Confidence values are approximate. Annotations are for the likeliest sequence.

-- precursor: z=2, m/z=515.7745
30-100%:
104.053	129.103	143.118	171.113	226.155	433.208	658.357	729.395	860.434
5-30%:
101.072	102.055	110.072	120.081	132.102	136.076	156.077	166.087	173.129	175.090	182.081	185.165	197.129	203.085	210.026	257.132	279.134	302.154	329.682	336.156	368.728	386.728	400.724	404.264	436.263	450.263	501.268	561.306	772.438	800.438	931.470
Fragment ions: 433.208 (y4), 658.357 (y6), 171.113 (b2), 143.118 (a2), 226.155 (int PK), 104.053 (M immonium), 729.395 (y7), 860.434 (y8), 302.154 (b3), 279.134 (y2), 329.682 (y6^2), 203.085 (int AM), 175.090 (int AM-28), 136.076 (Y immonium), 931.470 (y9), 182.081 (y1), 561.306 (y5), 336.156 (y3)
Best hit: VAMAPKPGPY - confident
Chemical formula: C48H75N11O12S
Precursor mass error: +2.6 ppm
Share of listed intensity explained: 68%
Source protein: Adenylyl cyclase-associated protein 1 (CAP1, Q01518)
Position in protein: 144-153
Order taken from the database: none

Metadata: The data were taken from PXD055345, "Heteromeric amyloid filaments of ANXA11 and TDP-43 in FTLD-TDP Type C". Origin (species): Homo sapiens. The sample: material: prefrontal cortex, sarkosyl-insoluble filament extract; clinical group: FTLD-TDP type C; extract: sarkosyl-insoluble, chymotrypsin digest; fraction: 3. For digestion, chymotrypsin was used. Instrument: Q Exactive Plus, HCD.